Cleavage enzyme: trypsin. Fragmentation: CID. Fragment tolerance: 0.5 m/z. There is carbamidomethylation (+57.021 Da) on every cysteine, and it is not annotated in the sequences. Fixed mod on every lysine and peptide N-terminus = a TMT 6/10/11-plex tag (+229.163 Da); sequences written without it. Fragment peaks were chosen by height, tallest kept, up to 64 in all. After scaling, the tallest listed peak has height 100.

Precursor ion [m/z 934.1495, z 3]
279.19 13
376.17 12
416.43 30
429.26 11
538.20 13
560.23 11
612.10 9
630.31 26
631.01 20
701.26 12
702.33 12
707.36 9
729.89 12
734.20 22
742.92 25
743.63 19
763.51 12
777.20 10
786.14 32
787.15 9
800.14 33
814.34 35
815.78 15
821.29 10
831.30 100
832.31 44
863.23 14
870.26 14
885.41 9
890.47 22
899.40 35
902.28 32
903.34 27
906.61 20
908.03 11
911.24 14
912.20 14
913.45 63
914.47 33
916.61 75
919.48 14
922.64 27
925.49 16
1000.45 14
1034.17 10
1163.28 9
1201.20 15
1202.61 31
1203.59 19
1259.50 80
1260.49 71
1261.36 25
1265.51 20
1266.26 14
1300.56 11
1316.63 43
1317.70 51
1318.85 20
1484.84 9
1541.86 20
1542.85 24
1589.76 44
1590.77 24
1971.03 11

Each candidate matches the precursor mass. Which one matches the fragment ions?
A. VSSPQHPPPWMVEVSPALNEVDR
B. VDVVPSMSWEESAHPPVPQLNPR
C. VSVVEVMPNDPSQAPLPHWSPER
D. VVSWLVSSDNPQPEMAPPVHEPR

D fits best. Totals of matched b and y ions: 6 for A, 3 for B, 6 for C and 18 for D.

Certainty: 99%
Annotation:
  538.20 y4
  630.31 y11 2+
  701.26 b4
  707.36 b11 2+
  734.20 y6
  742.92 y13 2+
  800.14 y14 2+
  814.34 b5
  831.30 y7
  832.31 y7 iso1
  885.41 a6 or y8-NH3
  902.28 y8
  913.45 b6
  914.47 b6 iso1
  1000.45 b7
  1034.17 b17 2+
  1202.61 b9
  1203.59 b9 iso1
  1259.50 y11
  1260.49 y11 iso1
  1265.51 b21 2+
  1316.63 b10